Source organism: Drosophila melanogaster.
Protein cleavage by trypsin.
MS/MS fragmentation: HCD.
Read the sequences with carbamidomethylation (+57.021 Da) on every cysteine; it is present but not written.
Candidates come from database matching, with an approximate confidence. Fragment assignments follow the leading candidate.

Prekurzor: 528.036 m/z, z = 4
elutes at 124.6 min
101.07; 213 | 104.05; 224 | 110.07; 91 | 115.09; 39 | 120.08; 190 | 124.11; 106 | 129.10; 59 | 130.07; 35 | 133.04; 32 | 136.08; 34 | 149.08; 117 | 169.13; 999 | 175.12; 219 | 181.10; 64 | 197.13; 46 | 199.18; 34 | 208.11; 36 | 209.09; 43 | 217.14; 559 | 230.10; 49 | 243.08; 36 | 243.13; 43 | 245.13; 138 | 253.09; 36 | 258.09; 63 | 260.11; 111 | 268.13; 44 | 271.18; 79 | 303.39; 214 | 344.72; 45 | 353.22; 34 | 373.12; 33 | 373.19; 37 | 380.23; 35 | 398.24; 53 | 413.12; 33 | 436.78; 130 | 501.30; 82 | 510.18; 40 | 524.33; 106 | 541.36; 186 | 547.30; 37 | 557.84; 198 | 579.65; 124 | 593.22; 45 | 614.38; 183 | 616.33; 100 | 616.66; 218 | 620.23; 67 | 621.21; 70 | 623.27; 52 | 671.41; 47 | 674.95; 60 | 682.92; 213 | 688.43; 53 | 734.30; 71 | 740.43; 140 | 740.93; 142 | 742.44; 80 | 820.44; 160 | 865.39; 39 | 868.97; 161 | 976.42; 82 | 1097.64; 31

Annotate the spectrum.
175.12 is y1; 541.36 is y4; 271.18 is y4++; 688.43 is y5; 344.72 is y5++; 380.23 is y6++; 436.78 is y7++; 501.30 is y8++; 557.84 is y9++; 614.38 is y10++; 682.92 is y11++; 740.43 is y12++; 820.44 is y13++; 547.30 is y13+++; 868.97 is y14++; 579.65 is y14+++; 245.13 is b2; 373.19 is b3; 524.33 is y4-NH3; 671.41 is y5-NH3; 742.44 is y6-NH3; 1097.64 is y9-NH3; 217.14 is a2; 230.10 is PC-CO internal; 243.13 is IE internal; 253.09 is DH internal; 258.09 is PC internal; 260.11 is MQ internal; 373.12 is PCD internal; 413.12 is CDH internal; 510.18 is PCDH internal; 623.27 is PCDHI internal; 101.07 is imm(Q); 104.05 is imm(M); 110.07 is imm(H); 120.08 is imm(F); 133.04 is imm(C(cam)); 740.93 is y12++ M+1

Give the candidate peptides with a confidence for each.
LMQPCDHIIEIAFPLRR
Reliability: almost certain